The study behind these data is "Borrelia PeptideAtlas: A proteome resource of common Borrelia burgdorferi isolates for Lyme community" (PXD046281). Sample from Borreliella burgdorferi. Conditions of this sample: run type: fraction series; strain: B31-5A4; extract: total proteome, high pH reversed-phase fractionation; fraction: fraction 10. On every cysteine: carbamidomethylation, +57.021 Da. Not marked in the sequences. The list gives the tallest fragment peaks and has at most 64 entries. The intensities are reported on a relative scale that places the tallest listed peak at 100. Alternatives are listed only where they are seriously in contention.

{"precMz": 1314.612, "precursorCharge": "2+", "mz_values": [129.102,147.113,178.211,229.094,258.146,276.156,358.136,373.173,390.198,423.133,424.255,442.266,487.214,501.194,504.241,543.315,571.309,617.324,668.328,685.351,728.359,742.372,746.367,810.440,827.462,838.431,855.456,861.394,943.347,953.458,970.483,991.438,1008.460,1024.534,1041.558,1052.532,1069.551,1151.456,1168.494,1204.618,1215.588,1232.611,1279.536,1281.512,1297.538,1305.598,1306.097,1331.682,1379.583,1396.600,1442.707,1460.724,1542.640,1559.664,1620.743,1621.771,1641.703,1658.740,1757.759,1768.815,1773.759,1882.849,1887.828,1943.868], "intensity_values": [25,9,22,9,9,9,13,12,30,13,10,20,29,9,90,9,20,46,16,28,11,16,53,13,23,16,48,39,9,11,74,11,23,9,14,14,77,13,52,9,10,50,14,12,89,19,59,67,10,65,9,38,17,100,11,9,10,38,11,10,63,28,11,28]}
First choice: KLAEENGIDVYVECFDEINNEK
Certainty: 99%
PTMs: only the fixed ones
Calculated monoisotopic mass: 2627.2061 Da
Intensity explained: 94%
Order taken from the database: K1-E4
Peak labels: 147.11 [y1], 276.16 [y2], 390.20 [y3], 504.24 [y4], 617.32 [y5], 746.37 [y6], 861.39 [y7], 1008.46 [y8], 1168.49 [y9], 1297.54 [y10], 1396.60 [y11], 1559.66 [y12], 1658.74 [y13], 1773.76 [y14], 1943.87 [y16], 442.27 [b4], 571.31 [b5], 685.35 [b6], 742.37 [b7], 855.46 [b8], 970.48 [b9], 1069.55 [b10], 1232.61 [b11], 1331.68 [b12], 1460.72 [b13], 1620.74 [b14], 1882.85 [b16], 129.10 [y1-H2O], 258.15 [y2-H2O], 373.17 [y3-NH3], 487.21 [y4-NH3], 728.36 [y6-H2O], 991.44 [y8-NH3], 1151.46 [y9-NH3], 1279.54 [y10-H2O], 1379.58 [y11-NH3], 1542.64 [y12-NH3], 1641.70 [y13-NH3], 424.26 [b4-H2O], 668.33 [b6-NH3], 838.43 [b8-NH3], 953.46 [b9-NH3], 1052.53 [b10-NH3], 1215.59 [b11-NH3], 1442.71 [b13-H2O], 543.32 [a5], 827.46 [a8], 1041.56 [a10], 1204.62 [a11], 1305.60 [p-H2O++], 1306.10 [p-NH3++], 229.09 [int. NN], 358.14 [int. NNE], 423.13 [int. CFD], 1621.77 [b14 iso1]